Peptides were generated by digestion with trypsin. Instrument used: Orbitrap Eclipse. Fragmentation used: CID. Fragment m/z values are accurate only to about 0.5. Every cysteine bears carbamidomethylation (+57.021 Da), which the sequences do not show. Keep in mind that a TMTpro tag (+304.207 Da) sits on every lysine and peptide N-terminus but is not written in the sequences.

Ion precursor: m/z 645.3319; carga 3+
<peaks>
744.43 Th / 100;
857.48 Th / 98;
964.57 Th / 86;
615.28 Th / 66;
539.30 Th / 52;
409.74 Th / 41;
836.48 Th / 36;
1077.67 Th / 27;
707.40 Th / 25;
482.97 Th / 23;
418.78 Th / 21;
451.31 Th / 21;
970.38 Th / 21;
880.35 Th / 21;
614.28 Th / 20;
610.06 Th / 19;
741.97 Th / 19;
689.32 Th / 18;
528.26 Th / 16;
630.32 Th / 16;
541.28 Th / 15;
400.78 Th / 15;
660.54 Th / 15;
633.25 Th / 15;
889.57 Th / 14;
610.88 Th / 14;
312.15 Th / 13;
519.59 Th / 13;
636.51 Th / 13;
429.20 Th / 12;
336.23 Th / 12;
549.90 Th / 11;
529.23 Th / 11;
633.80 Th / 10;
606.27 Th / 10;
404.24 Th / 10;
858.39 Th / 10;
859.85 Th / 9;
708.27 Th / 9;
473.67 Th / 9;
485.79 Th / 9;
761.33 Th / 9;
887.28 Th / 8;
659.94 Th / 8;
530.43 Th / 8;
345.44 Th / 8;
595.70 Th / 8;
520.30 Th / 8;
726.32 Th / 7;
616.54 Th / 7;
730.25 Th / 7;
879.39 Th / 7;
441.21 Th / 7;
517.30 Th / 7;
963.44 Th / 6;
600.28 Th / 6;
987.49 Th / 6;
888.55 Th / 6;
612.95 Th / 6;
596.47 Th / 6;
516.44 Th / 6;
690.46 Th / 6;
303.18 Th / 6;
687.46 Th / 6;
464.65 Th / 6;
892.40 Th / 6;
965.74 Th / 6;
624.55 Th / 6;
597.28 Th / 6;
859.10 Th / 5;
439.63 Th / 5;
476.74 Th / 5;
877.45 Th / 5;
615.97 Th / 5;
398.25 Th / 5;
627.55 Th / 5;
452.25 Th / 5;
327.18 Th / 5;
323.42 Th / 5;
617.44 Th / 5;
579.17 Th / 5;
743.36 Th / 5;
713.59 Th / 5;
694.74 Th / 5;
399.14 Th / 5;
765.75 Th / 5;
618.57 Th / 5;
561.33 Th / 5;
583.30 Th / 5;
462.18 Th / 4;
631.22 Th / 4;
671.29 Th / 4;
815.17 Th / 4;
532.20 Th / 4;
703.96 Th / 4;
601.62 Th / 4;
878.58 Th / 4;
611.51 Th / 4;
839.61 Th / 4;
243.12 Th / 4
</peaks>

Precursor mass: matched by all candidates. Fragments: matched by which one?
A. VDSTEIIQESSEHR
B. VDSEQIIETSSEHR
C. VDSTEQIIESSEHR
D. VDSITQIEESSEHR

VDSTEQIIESSEHR, candidate C.

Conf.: 0.99
Peak identities: {"y2": 312.15, "b1": 404.24, "y7^2+": 429.20, "y3": 441.21, "y8^2+": 485.79, "y4": 528.26, "b7^2+": 539.30, "y9^2+": 549.90, "y10^2+": 614.28, "y5": 615.28, "b9^2+": 660.54, "b4-H2O": 689.32, "b4-H2O isotope": 690.46, "b4": 707.40, "b4 isotope": 708.27, "y6-H2O": 726.32, "y6": 744.43, "b5": 836.48, "y7": 857.48, "y7 isotope": 858.39, "b13^2+": 880.35, "b6": 964.57, "b6 isotope": 965.74, "b7": 1077.67}